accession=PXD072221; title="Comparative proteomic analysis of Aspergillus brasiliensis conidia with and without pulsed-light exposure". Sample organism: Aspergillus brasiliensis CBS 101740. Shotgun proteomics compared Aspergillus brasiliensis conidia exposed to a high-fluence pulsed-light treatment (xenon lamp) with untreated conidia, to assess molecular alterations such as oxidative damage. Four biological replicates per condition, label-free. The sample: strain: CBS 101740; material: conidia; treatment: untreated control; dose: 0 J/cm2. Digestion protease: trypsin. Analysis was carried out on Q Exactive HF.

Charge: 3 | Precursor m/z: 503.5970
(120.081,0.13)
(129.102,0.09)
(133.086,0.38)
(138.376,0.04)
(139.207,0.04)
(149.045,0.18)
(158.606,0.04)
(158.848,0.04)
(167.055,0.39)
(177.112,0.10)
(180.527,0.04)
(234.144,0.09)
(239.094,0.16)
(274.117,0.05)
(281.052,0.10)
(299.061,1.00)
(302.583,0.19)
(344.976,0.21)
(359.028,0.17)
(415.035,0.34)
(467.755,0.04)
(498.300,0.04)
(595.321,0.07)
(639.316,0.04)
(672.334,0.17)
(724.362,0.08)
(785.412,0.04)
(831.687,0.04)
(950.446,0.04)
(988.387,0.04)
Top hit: KYFGVEIGSFFSK
Est. probability: 90%
Modifications: none
Elemental formula: C74H105N15O19
Explained intensity: 15%
Protein: Alanine--tRNA ligase (ALA1, A0A1L9UII1)
Protein positions: 401-413
Taxon: Aspergillus brasiliensis
Neutral mass: 1507.769 Da
Residues whose order the peaks leave open: K1-V5, G8-F11, S12-K13
Ion assignments: 672.334 -> y6, 120.081 -> immonium F, 129.102 -> y1-H2O, 234.144 -> y2, 724.362 -> b6, 595.321 -> b5, 785.412 -> y7